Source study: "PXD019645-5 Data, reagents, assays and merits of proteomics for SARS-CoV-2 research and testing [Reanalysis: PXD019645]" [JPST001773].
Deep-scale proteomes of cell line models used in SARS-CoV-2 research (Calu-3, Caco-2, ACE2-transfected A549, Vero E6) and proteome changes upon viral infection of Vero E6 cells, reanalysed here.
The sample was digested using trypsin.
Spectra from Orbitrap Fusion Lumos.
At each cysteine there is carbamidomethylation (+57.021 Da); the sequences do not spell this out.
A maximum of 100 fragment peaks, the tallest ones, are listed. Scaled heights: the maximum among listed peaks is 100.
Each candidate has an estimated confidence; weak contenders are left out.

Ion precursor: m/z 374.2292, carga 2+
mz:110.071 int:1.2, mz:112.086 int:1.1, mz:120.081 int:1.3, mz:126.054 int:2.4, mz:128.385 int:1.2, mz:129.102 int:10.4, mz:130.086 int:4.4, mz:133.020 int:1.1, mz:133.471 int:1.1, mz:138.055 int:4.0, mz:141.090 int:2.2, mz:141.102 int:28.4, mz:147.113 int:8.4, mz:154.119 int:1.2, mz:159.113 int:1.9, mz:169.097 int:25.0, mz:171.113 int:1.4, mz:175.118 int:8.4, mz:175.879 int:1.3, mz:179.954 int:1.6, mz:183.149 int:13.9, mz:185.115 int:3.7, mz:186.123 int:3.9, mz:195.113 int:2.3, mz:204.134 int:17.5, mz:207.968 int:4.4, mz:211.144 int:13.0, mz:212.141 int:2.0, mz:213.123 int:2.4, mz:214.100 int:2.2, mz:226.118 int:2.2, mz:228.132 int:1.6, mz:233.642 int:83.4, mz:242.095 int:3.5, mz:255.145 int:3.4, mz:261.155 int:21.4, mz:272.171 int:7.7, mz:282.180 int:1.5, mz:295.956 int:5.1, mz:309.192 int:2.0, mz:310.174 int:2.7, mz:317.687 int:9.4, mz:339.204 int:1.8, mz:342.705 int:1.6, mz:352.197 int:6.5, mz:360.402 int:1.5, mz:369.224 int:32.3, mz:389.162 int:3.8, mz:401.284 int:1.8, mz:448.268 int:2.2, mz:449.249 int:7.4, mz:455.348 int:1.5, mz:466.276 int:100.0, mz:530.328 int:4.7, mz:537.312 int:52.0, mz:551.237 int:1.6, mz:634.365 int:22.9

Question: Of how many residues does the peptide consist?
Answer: Residue count: 7.

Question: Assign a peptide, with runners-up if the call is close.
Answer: LPAPPPR
Certainty: 0.99

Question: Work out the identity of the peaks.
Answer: 112.09 imm R-NH3 | 141.10 internal PA-CO | 169.10 internal PA | 175.12 y1+ | 183.15 a2+ | 195.11 internal PP | 211.14 b2+ | 233.64 y4++ | 255.15 y2-NH3+ | 272.17 y2+ | 282.18 b3+ | 317.69 y6++ | 352.20 y3-NH3+ | 369.22 y3+ | 448.27 y4-H2O+ | 449.25 y4-NH3+ | 466.28 y4+ | 537.31 y5+ | 634.37 y6+

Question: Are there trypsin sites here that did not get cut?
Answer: No missed cleavages.

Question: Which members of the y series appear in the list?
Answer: y1, y2, y3, y4, y5 and y6.